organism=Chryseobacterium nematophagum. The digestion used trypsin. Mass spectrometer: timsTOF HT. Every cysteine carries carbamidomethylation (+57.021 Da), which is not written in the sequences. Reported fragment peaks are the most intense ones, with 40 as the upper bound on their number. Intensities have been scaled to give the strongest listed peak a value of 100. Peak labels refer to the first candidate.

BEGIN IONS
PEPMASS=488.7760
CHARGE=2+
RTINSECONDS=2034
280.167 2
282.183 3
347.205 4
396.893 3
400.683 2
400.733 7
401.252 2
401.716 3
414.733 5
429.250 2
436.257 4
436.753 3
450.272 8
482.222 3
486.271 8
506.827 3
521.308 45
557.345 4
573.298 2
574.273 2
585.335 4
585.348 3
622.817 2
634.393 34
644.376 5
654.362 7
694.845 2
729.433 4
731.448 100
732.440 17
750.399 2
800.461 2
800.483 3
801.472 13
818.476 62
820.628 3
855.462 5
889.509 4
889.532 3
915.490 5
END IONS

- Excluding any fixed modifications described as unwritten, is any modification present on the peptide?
  No, nothing to report.

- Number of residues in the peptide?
  Residue count: 10.

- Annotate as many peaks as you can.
  int. PIA = 282.18; y8-H2O(2+) = 400.73; int. PIAF = 429.25; y9-H2O(2+) = 436.26; y9-NH3(2+) = 436.75; y4 = 450.27; int. PIAFG = 486.27; y5 = 521.31; int. PIAFGV = 585.34; y6 = 634.39; y7 = 731.45; y8-H2O = 800.46; y8 = 818.48; y9 = 889.51

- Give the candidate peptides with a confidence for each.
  {"SASPIAFGVK": "confident, 99%"}

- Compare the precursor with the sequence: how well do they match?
  Calculation gives m/z 488.7767, hence an error of -1.5 ppm.

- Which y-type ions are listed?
  y4, y5, y6, y7, y8 and y9.

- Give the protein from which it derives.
  PorT family protein (D1632_11095, A0A3M7LBI4), residues 28 to 37; number of other genes with the same peptide: 1.